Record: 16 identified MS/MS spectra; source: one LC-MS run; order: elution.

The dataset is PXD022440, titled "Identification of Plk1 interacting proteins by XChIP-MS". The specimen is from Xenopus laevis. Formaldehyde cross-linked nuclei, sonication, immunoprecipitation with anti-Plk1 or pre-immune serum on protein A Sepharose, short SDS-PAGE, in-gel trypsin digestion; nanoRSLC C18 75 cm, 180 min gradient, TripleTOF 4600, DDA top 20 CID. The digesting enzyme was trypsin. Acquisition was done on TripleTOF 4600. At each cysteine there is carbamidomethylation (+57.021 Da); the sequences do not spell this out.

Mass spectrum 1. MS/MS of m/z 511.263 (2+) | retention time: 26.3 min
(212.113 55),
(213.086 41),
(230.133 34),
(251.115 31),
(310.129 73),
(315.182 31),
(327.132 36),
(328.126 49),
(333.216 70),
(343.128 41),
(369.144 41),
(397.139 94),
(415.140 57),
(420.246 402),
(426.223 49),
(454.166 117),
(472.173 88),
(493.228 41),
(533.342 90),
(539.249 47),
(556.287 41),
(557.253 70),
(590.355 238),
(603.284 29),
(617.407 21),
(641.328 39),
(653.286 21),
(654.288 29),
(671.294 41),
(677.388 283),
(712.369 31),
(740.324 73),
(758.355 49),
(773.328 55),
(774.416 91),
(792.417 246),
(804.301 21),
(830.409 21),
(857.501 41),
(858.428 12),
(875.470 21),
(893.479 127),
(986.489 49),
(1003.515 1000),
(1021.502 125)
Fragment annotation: 213.09: b2-NH3 | 327.13: b3-H2O | 333.22: y3 | 420.25: y4 | 472.17: b5-NH3 | 590.36: y6 | 677.39: y7 | 792.42: y8
Candidate: QTDSGISSVK (99%)
Calculated monoisotopic mass: 1020.5088 Da; Cleavages seen: 5 of 9; Measured neutral mass: 1020.511 Da

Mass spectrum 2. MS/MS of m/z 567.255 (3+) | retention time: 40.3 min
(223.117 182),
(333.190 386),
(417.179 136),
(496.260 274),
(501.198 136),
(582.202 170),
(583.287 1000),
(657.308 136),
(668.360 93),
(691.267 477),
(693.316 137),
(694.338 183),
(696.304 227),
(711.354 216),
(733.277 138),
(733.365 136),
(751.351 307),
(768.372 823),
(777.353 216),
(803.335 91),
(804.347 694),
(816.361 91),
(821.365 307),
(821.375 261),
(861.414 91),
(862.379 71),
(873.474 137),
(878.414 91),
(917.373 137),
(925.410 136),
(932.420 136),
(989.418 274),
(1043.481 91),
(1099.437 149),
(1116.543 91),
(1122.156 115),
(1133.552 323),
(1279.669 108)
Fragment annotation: 333.19: y3 | 496.26: y4 | 583.29: y5 | 691.27: b5 | 711.35: y6 | 751.35: y7-NH3 | 768.37: y7 | 804.35: b6 | 878.41: y8-H2O | 932.42: b7 | 989.42: b8
Candidate: M[+15.9949]QHYDLQGQSYGTR (90%)
Calculated monoisotopic mass: 1698.7420 Da; Cleavages seen: 7 of 13; Measured neutral mass: 1698.743 Da

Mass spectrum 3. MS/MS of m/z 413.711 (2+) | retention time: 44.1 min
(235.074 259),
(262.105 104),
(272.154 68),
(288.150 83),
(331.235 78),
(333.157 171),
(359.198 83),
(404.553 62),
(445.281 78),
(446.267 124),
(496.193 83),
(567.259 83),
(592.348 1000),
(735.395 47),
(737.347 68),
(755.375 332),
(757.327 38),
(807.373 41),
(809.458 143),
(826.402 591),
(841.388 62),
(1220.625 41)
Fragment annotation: 235.07: b2 | 445.28: y5 | 592.35: y6
Candidate: M[+15.9949]SFLGGAK (90%)
Calculated monoisotopic mass: 825.4055 Da; Cleavages seen: 2 of 7; Measured neutral mass: 825.407 Da

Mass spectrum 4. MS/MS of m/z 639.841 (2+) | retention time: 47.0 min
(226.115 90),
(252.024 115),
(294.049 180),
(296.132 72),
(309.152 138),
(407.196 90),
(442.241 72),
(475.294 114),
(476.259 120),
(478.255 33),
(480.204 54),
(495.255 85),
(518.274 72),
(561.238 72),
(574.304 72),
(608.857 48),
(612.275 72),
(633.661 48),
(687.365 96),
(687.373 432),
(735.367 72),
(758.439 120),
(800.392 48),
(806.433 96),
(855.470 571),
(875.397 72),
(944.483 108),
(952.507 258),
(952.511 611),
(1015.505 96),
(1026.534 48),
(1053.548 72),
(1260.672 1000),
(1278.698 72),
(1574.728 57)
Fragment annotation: 226.12: b2 | 309.15: b3-H2O | 407.20: b4-NH3 | 475.29: y5 | 518.27: y11-H2O++ | 574.30: b6-H2O | 687.37: y7 | 855.47: y9 | 952.51: y10 | 1053.55: y11
Candidate: QPTPPAPDTGVAK (90%)
Calculated monoisotopic mass: 1277.6616 Da; Cleavages seen: 5 of 12; Measured neutral mass: 1277.667 Da

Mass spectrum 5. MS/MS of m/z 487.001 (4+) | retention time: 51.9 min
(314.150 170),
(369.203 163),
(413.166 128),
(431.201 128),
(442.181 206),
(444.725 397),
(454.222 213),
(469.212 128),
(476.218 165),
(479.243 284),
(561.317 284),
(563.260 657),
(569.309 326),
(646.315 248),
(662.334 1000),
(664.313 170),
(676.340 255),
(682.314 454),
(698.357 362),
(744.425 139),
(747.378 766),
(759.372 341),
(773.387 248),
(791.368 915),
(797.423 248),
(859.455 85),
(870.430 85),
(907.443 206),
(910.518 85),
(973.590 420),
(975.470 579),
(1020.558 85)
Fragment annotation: 454.22: y8++ | 569.31: b5 | 664.31: y6-H2O | 682.31: y6 | 698.36: b6 | 797.42: b7 | 907.44: y8 | 910.52: b8 | 1020.56: b9-H2O
Candidate: SRIPDEVLQPQPGDHEK (90%)
Calculated monoisotopic mass: 1943.9701 Da; Cleavages seen: 6 of 16; Measured neutral mass: 1943.975 Da

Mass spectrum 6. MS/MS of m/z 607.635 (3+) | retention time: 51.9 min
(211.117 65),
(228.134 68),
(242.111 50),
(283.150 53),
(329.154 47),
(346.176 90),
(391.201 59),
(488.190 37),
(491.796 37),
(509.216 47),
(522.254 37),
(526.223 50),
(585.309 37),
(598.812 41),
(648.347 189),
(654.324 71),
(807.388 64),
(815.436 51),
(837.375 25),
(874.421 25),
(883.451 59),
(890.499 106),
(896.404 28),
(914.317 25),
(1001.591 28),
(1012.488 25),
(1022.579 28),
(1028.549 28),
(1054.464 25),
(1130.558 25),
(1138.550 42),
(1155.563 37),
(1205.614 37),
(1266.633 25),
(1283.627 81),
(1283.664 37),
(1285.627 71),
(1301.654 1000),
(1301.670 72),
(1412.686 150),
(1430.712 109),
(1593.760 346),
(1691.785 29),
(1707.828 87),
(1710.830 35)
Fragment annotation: 228.13: b2 | 391.20: b3 | 648.35: y5 | 654.32: int(PGQENK) | 890.50: y7 | 1130.56: y9-NH3 | 1155.56: b10-H2O | 1283.63: y11-H2O | 1301.65: y11 | 1412.69: y12-H2O | 1430.71: y12 | 1593.76: y13 | 1707.83: y14
Candidate: LNYEPGQENKPFQEK (90%)
Calculated monoisotopic mass: 1819.8741 Da; Cleavages seen: 6 of 14; Measured neutral mass: 1819.883 Da

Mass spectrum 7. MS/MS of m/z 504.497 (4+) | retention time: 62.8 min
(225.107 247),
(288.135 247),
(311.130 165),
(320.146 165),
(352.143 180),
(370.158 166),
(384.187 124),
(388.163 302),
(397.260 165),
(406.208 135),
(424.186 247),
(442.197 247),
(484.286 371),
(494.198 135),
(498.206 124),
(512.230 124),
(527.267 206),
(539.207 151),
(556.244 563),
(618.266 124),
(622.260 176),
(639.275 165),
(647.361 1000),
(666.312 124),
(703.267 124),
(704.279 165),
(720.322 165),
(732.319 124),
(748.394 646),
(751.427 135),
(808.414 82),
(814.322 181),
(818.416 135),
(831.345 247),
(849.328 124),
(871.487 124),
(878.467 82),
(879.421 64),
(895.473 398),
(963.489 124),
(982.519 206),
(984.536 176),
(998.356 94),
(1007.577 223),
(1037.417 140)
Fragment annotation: 352.14: b6-H2O++ | 397.26: y3 | 442.20: b4-H2O | 484.29: y4 | 527.27: y9++ | 556.24: b5-H2O | 647.36: y5 | 703.27: b6-H2O | 748.39: y6 | 831.35: b7-H2O | 849.33: b7 | 895.47: y7
Candidate: ESKDNM[+15.9949]QLASFTYSHIK (90%)
Calculated monoisotopic mass: 2013.9466 Da; Cleavages seen: 7 of 16; Measured neutral mass: 2013.959 Da

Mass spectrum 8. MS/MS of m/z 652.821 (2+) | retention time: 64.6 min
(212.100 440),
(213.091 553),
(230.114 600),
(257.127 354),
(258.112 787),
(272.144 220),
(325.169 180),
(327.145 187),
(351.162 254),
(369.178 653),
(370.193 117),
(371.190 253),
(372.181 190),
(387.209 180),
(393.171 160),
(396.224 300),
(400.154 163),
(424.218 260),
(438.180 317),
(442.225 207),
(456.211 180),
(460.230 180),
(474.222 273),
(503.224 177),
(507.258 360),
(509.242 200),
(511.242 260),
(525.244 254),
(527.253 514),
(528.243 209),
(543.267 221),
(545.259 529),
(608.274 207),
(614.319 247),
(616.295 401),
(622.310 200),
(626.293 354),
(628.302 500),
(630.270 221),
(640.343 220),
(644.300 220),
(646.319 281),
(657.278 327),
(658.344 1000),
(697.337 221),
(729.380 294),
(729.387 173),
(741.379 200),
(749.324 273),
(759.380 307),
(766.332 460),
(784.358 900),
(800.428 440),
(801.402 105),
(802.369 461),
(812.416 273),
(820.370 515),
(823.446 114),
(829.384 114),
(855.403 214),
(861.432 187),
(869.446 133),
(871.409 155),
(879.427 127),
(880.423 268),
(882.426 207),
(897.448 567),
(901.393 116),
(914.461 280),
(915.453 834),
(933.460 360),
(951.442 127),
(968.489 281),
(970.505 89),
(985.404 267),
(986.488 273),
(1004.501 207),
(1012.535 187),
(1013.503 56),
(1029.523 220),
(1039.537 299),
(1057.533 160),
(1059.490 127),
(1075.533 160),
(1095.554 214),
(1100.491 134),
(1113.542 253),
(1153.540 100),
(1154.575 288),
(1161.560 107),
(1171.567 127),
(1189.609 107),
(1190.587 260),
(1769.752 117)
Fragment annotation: 213.09: y2-NH3 | 230.11: y2 | 257.13: int(AAN) | 258.11: b3-H2O | 372.18: y4 | 456.21: b5-H2O | 474.22: b5 | 545.26: int(PTSTSA) | 644.30: prec-NH3++ | 749.32: b8 | 802.37: b9-H2O | 820.37: b9 | 914.46: y10-H2O | 915.45: b10-H2O | 933.46: b10 | 986.49: b11-H2O | 1004.50: b11 | 1029.52: y11 | 1057.53: b12-H2O | 1075.53: b12 | 1113.54: y12-NH3 | 1171.57: b13-H2O
Candidate: SSTPTSTSAIAANP (99%)
Calculated monoisotopic mass: 1303.6256 Da; Cleavages seen: 7 of 13; Measured neutral mass: 1303.627 Da

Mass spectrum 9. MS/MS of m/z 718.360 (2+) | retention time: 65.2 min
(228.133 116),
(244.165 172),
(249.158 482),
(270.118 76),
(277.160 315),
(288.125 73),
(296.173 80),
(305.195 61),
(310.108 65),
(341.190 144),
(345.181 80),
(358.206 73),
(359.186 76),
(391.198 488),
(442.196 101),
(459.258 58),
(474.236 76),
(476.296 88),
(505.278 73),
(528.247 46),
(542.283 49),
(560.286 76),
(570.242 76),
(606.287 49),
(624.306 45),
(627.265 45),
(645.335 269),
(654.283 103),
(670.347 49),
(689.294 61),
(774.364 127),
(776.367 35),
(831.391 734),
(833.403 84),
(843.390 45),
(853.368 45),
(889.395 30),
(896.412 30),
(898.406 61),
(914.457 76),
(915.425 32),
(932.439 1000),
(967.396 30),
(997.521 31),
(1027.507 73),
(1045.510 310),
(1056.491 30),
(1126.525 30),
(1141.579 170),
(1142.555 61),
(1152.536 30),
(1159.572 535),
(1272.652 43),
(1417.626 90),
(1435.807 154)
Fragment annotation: 228.13: int(LN) | 244.17: y2 | 249.16: a2 | 277.16: b2 | 358.21: y3 | 391.20: b3 | 442.20: int(ETNP) | 459.26: y4 | 645.34: b6-NH3 | 774.36: y7 | 831.39: y8 | 932.44: y9 | 1027.51: y10-H2O | 1045.51: y10 | 1142.56: y11-NH3 | 1159.57: y11 | 1272.65: y12
Candidate: YLNLTGEGETNPK (99%)
Calculated monoisotopic mass: 1434.6991 Da; Cleavages seen: 9 of 12; Measured neutral mass: 1434.705 Da

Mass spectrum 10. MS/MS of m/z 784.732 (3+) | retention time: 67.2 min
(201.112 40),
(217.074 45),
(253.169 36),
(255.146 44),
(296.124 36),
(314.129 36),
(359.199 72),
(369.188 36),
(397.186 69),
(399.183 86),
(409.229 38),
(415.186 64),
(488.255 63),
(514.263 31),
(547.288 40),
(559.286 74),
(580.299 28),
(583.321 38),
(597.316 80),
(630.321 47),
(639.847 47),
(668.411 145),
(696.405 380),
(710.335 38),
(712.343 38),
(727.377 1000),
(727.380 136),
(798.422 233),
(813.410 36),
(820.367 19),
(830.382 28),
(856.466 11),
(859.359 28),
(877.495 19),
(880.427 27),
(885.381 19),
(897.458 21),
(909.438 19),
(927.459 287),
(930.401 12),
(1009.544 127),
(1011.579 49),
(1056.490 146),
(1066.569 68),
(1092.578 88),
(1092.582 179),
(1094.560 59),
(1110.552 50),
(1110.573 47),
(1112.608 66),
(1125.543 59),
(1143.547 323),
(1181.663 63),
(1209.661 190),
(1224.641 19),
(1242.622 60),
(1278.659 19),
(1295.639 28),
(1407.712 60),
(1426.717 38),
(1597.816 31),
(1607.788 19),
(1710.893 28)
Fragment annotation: 253.17: b2-NH3 | 255.15: y2-NH3 | 359.20: y3 | 415.19: int(PSET) | 488.26: y4 | 547.29: b10-NH3++ | 559.29: y5 | 580.30: b5-NH3 | 630.32: y6 | 639.85: b12-H2O++ | 668.41: a6 | 696.41: b6 | 710.34: y7-NH3 | 727.38: y7 | 798.42: y8 | 813.41: b15++ | 820.37: y16-NH3++ | 897.46: b17++ | 909.44: y9-H2O | 927.46: y9 | 1009.54: b9 | 1056.49: y10 | 1092.58: b10-H2O | 1110.57: b10 | 1125.54: y11-H2O | 1143.55: y11 | 1181.66: a11 | 1209.66: b11 | 1242.62: y12 | 1278.66: b12-H2O | 1407.71: b13-H2O | 1607.79: b15-H2O
Candidate: IRPETVPSETVSEEAPAAESPR (99%)
Calculated monoisotopic mass: 2351.1605 Da; Cleavages seen: 12 of 21; Measured neutral mass: 2351.174 Da

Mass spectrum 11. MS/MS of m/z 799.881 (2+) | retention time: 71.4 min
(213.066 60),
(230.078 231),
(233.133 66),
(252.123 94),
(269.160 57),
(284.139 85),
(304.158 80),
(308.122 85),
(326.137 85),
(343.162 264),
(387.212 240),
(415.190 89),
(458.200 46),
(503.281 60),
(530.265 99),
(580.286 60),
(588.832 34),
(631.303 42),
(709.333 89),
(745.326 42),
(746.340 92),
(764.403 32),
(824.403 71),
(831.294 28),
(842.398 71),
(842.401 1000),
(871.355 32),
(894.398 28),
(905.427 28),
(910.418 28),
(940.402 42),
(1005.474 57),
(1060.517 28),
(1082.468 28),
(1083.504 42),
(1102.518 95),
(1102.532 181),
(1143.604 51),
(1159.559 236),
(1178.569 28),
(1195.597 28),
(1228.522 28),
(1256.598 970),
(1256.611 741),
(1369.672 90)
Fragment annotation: 230.08: b2 | 304.16: y2 | 326.14: b3-NH3 | 343.16: b3 | 415.19: y3-H2O | 530.27: y4 | 631.30: y5 | 824.40: y7-H2O | 842.40: y7 | 1005.47: y8 | 1102.52: y9 | 1159.56: y10 | 1256.60: y11 | 1369.67: y12
Candidate: NDLPGPYPNTPEER (99%)
Calculated monoisotopic mass: 1597.7372 Da; Cleavages seen: 9 of 13; Measured neutral mass: 1597.747 Da

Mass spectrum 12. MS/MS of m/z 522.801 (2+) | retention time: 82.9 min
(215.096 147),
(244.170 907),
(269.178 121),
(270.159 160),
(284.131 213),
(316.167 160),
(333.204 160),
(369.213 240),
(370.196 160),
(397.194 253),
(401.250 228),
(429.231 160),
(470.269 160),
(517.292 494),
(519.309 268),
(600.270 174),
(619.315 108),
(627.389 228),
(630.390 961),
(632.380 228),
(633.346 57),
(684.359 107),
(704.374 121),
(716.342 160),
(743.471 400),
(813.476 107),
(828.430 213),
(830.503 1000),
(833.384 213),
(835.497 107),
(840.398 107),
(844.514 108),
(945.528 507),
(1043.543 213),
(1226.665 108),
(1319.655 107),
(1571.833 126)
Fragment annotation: 244.17: y2 | 517.29: y5 | 630.39: y6 | 684.36: b7-H2O | 743.47: y7 | 813.48: y8-NH3 | 830.50: y8 | 945.53: y9
Candidate: VDSLLSSVPK (99%)
Calculated monoisotopic mass: 1043.5863 Da; Cleavages seen: 6 of 9; Measured neutral mass: 1043.587 Da

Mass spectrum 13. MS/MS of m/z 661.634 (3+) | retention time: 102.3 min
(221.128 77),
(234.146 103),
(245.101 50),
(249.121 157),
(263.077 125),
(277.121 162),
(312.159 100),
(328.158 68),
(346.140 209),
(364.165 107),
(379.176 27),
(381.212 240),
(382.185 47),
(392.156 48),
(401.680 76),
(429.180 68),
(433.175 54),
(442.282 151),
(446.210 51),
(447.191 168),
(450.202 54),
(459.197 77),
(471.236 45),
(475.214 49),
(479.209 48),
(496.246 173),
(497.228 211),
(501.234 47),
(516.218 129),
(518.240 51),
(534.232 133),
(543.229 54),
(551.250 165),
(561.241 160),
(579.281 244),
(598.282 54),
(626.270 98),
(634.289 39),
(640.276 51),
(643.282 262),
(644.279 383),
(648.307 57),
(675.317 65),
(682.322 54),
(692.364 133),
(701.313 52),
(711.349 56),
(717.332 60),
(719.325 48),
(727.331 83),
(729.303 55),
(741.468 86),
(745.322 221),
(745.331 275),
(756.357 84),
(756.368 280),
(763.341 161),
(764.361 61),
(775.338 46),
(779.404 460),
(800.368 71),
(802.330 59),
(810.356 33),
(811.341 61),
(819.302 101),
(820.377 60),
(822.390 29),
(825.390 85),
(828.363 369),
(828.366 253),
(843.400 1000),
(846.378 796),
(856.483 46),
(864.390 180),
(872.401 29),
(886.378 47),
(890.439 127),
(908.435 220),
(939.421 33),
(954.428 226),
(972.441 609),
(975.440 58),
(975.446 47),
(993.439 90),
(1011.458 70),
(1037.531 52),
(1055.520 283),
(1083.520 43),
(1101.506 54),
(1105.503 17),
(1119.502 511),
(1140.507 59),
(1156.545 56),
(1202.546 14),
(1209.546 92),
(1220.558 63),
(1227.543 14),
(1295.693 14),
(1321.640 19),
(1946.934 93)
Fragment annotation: 234.15: y2 | 277.12: int(FE) | 346.14: b3 | 381.21: y3 | 429.18: b4-H2O | 447.19: b4 | 479.21: y4-NH3 | 496.25: y4 | 516.22: b5-H2O | 534.23: b5 | 551.25: y9-H2O++ | 561.24: int(PM[+15.9949]TSQ) | 579.28: y5-CH4SO | 643.28: y5 | 644.28: b6-H2O | 692.36: y6-CH4SO | 745.32: b7-H2O | 756.36: y6 | 763.34: b7 | 779.40: y7-CH4SO | 810.36: y14-H2O++ | 825.39: y7-H2O | 843.40: y7 | 846.38: b8-H2O | 864.39: b8 | 954.43: y8-H2O | 972.44: y8 | 993.44: b9-H2O | 1011.46: b9 | 1055.52: y9-CH4SO | 1101.51: y9-H2O | 1119.50: y9 | 1140.51: b10 | 1202.55: y10-H2O | 1220.56: y10 | 1227.54: b11
Candidate: TPM[+15.9949]TSQTTFESLM[+15.9949]DFSK (99%)
Calculated monoisotopic mass: 1981.8649 Da; Cleavages seen: 12 of 16; Measured neutral mass: 1981.880 Da

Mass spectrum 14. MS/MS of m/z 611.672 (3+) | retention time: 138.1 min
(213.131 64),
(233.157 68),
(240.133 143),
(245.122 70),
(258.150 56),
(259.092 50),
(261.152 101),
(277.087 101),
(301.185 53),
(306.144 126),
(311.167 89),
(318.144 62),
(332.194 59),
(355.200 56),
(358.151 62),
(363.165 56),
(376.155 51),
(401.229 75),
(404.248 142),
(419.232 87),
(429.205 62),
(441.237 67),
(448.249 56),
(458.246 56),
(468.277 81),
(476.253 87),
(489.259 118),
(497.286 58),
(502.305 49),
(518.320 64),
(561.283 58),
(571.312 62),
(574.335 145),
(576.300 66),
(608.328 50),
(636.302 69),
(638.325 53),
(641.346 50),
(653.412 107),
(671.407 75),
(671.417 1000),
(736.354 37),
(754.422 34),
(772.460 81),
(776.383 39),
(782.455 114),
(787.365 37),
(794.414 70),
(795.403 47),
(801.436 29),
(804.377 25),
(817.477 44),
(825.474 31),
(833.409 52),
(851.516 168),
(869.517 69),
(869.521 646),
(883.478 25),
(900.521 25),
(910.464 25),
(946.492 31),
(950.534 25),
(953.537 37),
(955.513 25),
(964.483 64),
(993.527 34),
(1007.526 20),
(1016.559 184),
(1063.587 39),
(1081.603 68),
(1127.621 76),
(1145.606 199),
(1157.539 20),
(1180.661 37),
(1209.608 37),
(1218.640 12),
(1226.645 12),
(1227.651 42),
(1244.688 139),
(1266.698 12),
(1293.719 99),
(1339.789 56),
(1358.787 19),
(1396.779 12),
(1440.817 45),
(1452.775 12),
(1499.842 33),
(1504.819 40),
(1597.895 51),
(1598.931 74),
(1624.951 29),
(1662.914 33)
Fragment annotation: 240.13: b3-H2O | 258.15: b3 | 311.17: b4-H2O | 404.25: y4 | 458.25: b5-H2O | 476.25: b5 | 653.41: y7-H2O | 671.41: y7 | 772.46: y8 | 851.52: y9-H2O | 869.52: y9 | 946.49: b9-H2O | 964.48: b9 | 1016.56: y10 | 1145.61: y11 | 1180.66: y12-CH4SO | 1226.65: y12-H2O | 1227.65: y12-NH3 | 1440.82: y14-CH4SO | 1452.78: b15-CH4SO | 1504.82: y14 | 1662.91: y16
Candidate: GISAFLVEM[+15.9949]PTPGLSLGK (90%)
Calculated monoisotopic mass: 1831.9754 Da; Cleavages seen: 10 of 17; Measured neutral mass: 1831.994 Da

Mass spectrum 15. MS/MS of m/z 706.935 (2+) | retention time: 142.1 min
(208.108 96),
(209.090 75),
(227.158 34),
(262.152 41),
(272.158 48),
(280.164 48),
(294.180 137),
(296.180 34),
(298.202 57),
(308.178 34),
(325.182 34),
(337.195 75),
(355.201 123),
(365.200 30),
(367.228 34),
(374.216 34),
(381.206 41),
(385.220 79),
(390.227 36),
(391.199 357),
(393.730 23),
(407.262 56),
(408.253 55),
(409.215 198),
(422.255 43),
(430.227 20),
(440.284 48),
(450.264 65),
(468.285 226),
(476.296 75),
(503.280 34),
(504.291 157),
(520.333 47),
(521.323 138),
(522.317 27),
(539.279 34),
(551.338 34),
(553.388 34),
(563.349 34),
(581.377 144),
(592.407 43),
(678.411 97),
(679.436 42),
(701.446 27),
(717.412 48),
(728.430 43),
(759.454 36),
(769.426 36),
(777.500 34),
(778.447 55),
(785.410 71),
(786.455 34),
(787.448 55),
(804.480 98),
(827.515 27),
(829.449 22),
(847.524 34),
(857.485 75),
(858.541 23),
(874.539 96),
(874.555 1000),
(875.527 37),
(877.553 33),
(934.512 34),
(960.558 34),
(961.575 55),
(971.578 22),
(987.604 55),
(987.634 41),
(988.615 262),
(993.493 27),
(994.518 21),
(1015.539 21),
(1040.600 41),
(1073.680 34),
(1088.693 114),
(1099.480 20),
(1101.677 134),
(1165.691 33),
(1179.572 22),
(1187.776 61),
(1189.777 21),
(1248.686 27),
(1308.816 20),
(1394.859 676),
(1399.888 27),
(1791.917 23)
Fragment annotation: 208.11: b2-H2O | 209.09: b2-NH3 | 294.18: y2 | 325.18: b3 | 407.26: y3 | 409.22: b4-NH3 | 678.41: y6 | 717.41: b7-H2O | 777.50: y7 | 874.54: y8 | 987.63: y9 | 1101.68: b11-H2O
Candidate: QPVTIPVSALIFK (90%)
Calculated monoisotopic mass: 1411.8439 Da; Cleavages seen: 7 of 12; Measured neutral mass: 1411.855 Da

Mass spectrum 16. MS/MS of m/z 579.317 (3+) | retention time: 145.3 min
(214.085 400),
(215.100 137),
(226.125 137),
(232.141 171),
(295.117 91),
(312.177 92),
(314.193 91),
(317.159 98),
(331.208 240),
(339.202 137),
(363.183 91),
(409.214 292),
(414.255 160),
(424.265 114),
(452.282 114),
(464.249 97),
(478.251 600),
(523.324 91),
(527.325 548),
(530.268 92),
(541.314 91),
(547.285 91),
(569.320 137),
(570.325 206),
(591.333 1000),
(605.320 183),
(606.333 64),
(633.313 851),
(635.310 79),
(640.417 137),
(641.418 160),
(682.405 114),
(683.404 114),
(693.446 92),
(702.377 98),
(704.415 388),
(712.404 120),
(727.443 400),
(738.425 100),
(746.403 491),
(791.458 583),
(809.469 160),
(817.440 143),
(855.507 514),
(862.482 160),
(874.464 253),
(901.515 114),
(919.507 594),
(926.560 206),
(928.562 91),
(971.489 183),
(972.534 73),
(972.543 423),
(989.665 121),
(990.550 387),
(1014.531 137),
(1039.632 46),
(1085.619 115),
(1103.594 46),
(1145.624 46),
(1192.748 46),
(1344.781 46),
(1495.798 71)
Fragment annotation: 232.14: y2 | 295.12: b2 | 331.21: y3 | 478.25: y4 | 591.33: y5 | 605.32: a6 | 633.31: b6 | 640.42: y6-CH4SO | 704.42: y6 | 712.40: y15-H2O++ | 746.40: b7 | 791.46: y7 | 817.44: b8 | 862.48: y8 | 874.46: b9 | 901.52: y9-H2O | 919.51: y9 | 972.53: y10-H2O | 990.55: y10 | 1014.53: b11-H2O | 1039.63: y11-CH4SO | 1085.62: y11-H2O | 1145.62: b12 | 1344.78: y14
Candidate: FM[+15.9949]PAGLIAGASLLM[+15.9949]VGR (99%)
Calculated monoisotopic mass: 1734.9161 Da; Cleavages seen: 12 of 16; Measured neutral mass: 1734.929 Da